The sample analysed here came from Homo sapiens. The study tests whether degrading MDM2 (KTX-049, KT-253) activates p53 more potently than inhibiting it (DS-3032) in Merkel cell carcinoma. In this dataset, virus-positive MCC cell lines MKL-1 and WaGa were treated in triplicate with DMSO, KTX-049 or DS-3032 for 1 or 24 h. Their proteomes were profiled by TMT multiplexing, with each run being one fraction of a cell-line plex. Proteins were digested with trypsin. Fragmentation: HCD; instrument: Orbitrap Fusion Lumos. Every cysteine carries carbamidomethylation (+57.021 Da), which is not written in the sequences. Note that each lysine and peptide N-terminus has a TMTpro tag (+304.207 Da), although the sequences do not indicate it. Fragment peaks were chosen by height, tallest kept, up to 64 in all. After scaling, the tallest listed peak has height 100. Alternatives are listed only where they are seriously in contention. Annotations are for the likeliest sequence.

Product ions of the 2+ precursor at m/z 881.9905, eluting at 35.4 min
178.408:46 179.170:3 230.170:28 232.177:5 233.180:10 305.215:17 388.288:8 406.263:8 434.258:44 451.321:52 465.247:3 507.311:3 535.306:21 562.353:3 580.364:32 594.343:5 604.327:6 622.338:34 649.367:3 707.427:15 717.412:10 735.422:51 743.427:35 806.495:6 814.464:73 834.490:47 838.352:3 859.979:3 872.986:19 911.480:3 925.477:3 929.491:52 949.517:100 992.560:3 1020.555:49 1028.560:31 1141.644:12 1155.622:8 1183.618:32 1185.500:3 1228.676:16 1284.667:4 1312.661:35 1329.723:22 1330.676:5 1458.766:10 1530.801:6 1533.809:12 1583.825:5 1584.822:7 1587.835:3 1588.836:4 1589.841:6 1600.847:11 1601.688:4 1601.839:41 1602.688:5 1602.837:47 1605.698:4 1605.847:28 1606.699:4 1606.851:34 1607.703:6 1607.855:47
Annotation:
451.321 y1 +K
580.364 y2 +E
743.427 y3 +Y
814.464 y4 +A
929.491 y5 +D
465.247 y5 2+
1028.560 y6 +V
1141.644 y7 +L
1228.676 y8 +S
1329.723 y9 +T
434.258 b1 +E
535.306 b2 +T
622.338 b3 +S
735.422 b4 +L
834.490 b5 +V
949.517 b6 +D
1020.555 b7 +A
1183.618 b8 +Y
1312.661 b9 +E
562.353 y2-H2O
911.480 y5-H2O
604.327 b3-H2O
717.412 b4-H2O
406.263 a1
507.311 a2
594.343 a3
707.427 a4
806.495 a5
992.560 a7
1155.622 a8
1284.667 a9
872.986 precursor-H2O 2+
305.215 tag ion
Likeliest peptide: ETSLVDAYEK, very strong, 99%
Elemental formula: C66[13C]14H129N13[15N]4O26
Monoisotopic mass: 1761.9646 Da
Protein: Dihydropyrimidinase-related protein 5 (DPYSL5, Q9BPU6)
Organism: Homo sapiens
Precursor neutral mass: 1761.966 Da